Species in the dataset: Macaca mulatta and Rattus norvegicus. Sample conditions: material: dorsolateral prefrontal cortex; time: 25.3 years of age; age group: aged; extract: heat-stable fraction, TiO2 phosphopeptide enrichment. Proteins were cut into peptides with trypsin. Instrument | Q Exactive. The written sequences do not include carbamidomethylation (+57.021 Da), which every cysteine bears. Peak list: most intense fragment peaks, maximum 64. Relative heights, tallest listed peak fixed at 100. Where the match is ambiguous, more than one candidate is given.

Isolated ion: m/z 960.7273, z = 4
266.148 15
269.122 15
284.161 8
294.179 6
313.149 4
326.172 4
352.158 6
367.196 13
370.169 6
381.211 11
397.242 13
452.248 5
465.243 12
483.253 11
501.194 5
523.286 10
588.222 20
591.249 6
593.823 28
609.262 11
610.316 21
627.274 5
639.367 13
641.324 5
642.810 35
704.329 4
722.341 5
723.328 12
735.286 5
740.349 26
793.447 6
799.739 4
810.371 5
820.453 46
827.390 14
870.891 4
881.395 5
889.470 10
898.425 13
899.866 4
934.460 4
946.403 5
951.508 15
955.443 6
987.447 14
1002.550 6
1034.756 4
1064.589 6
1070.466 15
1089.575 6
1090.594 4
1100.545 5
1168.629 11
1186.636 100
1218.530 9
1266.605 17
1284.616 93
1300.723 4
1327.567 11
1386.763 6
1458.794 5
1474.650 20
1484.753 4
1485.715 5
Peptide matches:
- EQPGNTISAGQEDFPSVLLETAASLPSLS[+79.9663]PLSAASFK: 0.90
PTMs: phosphorylation on S29; Formula: C166H264N41O61P; Precursor error: +6.4 ppm; Cleavages seen: 17 of 36; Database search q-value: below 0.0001; Observed mass: 3838.880 Da
Marked peaks:
266.148 15 int. PSV-H2O
269.122 15 int. PGN
284.161 8 int. PSV
294.179 6 y2
313.149 4 ?
326.172 4 ?
352.158 6 ?
367.196 13 ?
370.169 6 int. PGNT
381.211 11 y3
397.242 13 int. PSVL
452.248 5 y4
465.243 12 ?
483.253 11 int. PGNTI
501.194 5 ?
523.286 10 y5
588.222 20 ?
591.249 6 ?
593.823 28 y12-H3PO4 2+
609.262 11 b6-H2O
610.316 21 y6
627.274 5 b6
639.367 13 int. PSVLLE
641.324 5 ?
642.810 35 y12 2+
704.329 4 ?
722.341 5 b7-H2O
723.328 12 b7-NH3
735.286 5 ?
740.349 26 b7
793.447 6 ?
799.739 4 ?
810.371 5 b8-NH3
820.453 46 y8
827.390 14 b8
870.891 4 ?
881.395 5 b9-NH3
889.470 10 y9-H3PO4
898.425 13 b9
899.866 4 ?
934.460 4 ?
946.403 5 ?
951.508 15 ?
955.443 6 b10
987.447 14 y9
1002.550 6 y10-H3PO4
1034.756 4 ?
1064.589 6 ?
1070.466 15 ?
1089.575 6 y11-H3PO4
1090.594 4 ?
1100.545 5 y10
1168.629 11 ?
1186.636 100 y12-H3PO4
1218.530 9 ?
1266.605 17 y12-H2O
1284.616 93 y12
1300.723 4 ?
1327.567 11 b13
1386.763 6 y14-H3PO4
1458.794 5 ?
1474.650 20 b14
1484.753 4 y14
1485.715 5 ?